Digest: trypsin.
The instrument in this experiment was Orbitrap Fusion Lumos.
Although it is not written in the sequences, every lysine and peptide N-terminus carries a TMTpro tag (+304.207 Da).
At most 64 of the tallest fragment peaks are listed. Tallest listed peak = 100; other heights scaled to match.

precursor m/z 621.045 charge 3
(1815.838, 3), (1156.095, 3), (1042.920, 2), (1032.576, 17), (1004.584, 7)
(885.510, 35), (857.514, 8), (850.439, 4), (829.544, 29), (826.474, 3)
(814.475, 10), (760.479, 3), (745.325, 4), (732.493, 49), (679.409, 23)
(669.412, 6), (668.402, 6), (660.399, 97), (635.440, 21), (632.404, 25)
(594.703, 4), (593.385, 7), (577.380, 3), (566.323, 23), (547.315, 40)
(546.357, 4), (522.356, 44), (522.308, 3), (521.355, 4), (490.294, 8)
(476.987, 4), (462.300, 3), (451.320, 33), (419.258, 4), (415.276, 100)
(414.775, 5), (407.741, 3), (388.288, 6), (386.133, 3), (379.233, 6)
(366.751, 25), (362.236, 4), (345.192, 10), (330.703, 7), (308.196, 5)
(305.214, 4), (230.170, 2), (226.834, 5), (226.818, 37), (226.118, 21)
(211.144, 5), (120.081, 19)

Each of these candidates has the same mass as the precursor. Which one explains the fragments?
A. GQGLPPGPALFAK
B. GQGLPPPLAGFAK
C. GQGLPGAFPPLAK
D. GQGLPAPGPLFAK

The answer is C, GQGLPGAFPPLAK. Matched b and y fragment ions: 7 for A, 7 for B, 14 for C and 7 for D.

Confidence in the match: almost certain
Peak assignments:
immonium F 120.08
int. LP 211.14
int. PGA 226.12
tag ion 305.21
int. PPL 308.20
b(1) 362.24
y(4)²⁺ 366.75
int. PPLA 379.23
y(5)²⁺ 415.28
y(1) 451.32
a(2) 462.30
b(2) 490.29
y(2) 522.36
b(3) 547.32
a(4) 632.40
y(3) 635.44
b(4) 660.40
y(4) 732.49
b(6) 814.48
y(5) 829.54
a(7) 857.51
b(7) 885.51
a(8) 1004.58
b(8) 1032.58